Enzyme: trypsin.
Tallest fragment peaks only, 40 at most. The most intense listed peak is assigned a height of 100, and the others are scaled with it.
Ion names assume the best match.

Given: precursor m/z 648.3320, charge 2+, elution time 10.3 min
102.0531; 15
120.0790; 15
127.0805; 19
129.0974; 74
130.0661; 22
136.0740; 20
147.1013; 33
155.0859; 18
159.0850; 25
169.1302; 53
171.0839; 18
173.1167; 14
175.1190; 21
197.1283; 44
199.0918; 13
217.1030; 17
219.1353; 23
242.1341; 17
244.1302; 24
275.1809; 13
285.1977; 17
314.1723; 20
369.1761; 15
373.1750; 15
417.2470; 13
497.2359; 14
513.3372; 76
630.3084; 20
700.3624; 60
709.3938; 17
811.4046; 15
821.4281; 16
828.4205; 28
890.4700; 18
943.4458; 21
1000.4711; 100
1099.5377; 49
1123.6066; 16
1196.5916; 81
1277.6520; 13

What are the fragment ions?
{"175.1190": "y1 +R", "417.2470": "y3 +IE", "700.3624": "y6 +PAD", "828.4205": "y7 +Q", "943.4458": "y8 +D", "1000.4711": "y9 +G", "1099.5377": "y10 +V", "1196.5916": "y11 +P", "197.1283": "b2 +VP", "369.1761": "int PVGD", "497.2359": "int PVGDQ"}

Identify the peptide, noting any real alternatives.
1. VPVGDQPADIER (99%)

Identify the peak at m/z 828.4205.
You are looking at y7 at m/z 828.4205, which corresponds to the last 7 residues (QPADIER), charge 1+.